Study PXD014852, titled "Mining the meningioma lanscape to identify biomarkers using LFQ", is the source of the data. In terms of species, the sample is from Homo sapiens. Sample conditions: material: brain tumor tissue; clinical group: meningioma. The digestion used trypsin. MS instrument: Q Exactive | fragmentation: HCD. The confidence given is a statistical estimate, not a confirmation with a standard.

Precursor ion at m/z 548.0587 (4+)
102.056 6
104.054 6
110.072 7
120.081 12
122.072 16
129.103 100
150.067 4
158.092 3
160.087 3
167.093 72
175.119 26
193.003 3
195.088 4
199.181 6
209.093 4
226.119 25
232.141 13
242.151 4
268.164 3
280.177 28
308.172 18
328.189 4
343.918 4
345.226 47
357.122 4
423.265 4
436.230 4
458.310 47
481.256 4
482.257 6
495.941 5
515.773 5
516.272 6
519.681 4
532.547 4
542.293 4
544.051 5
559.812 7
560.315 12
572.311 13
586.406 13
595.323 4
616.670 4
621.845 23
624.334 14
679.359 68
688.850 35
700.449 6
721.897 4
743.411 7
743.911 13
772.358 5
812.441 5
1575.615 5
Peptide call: (+57.02)-HLQLAIRNDEELNKLLGR
Assignment confidence: 60%
Could also be: H(+57.02)LQLAIRNDEELNKLLGR [30%]
Localization is not certain.
Precursor neutral mass: 2188.206 Da
Labelled peaks for the first candidate: 175.12 y(1); 232.14 y(2); 345.23 y(3); 458.31 y(4); 586.41 y(5); 700.45 y(6); 195.09 b(1); 308.17 b(2); 436.23 b(3); 559.81 b(9)++; 624.33 b(10)++; 688.85 b(11)++; 158.09 y(1)-NH3; 812.44 y(14)-NH3++; 167.09 a(1); 280.18 a(2); 242.15 internal-LQ; 102.06 immonium E; 110.07 immonium H